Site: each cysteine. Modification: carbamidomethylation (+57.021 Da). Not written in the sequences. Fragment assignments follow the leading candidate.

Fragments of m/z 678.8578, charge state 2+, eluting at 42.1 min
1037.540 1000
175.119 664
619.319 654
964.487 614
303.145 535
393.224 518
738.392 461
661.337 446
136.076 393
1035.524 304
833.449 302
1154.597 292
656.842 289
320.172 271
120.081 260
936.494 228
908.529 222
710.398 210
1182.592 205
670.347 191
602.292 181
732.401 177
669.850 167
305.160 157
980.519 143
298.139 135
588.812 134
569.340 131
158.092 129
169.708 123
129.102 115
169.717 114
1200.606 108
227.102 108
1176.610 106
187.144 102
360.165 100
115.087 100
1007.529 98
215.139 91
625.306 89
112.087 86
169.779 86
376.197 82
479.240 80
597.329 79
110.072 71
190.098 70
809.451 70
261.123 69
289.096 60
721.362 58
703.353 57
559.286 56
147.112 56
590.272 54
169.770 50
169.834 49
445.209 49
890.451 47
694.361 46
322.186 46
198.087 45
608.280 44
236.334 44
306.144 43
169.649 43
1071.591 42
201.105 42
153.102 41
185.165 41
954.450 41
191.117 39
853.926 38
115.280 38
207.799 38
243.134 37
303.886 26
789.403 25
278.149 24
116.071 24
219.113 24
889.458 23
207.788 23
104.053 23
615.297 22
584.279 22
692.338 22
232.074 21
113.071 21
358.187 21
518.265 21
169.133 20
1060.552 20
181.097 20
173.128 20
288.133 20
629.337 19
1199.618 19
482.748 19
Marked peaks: 112.087 -> imm(R-NH3); 120.081 -> imm(F); 136.076 -> imm(Y); 158.092 -> y1-NH3; 175.119 -> y1; 187.144 -> int(TI-CO); 191.117 -> int(AF-CO); 215.139 -> int(TI); 219.113 -> int(AF); 227.102 -> int(PE); 288.133 -> int(GFT-H2O); 298.139 -> int(PEA); 303.145 -> b2-NH3; 305.160 -> y2-NH3; 306.144 -> int(GFT); 320.172 -> b2; 322.186 -> y2; 360.165 -> b3-NH3; 376.197 -> y3-NH3; 393.224 -> y3; 445.209 -> int(PEAF); 482.748 -> b8^2; 518.265 -> b9^2; 588.812 -> y10-NH3^2; 597.329 -> y10^2; 602.292 -> y5-NH3; 608.280 -> b5-NH3; 619.319 -> y5; 625.306 -> b5; 669.850 -> p-H2O^2; 670.347 -> p-NH3^2; 710.398 -> a6; 721.362 -> b6-NH3; 732.401 -> y6; 738.392 -> b6; 833.449 -> y7; 936.494 -> a8; 964.487 -> b8; 980.519 -> y8; 1007.529 -> a9; 1035.524 -> b9; 1037.540 -> y9; 1154.597 -> a10; 1176.610 -> y10-NH3; 1182.592 -> b10
Ranked matches: {"YRGFTIPEAFR": "99%"}
Modified residues: none
Elemental formula: C64H93N17O16
Precursor mass error: +1.8 ppm
Explained intensity: 73%
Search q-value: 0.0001
From protein: Chloride intracellular channel protein 1 (CLIC1, O00299)
Protein positions: 194-204
Species: Homo sapiens
Measured neutral mass: 1355.701 Da

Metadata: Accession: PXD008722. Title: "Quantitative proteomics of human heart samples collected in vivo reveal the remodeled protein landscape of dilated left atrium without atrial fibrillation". The sample material stems from Homo sapiens. Experimental condition: material: right atrium biopsy; clinical group: mitral valve regurgitation; fraction: 5. The proteins had been digested by trypsin. Fragmentation: HCD; instrument: Q Exactive.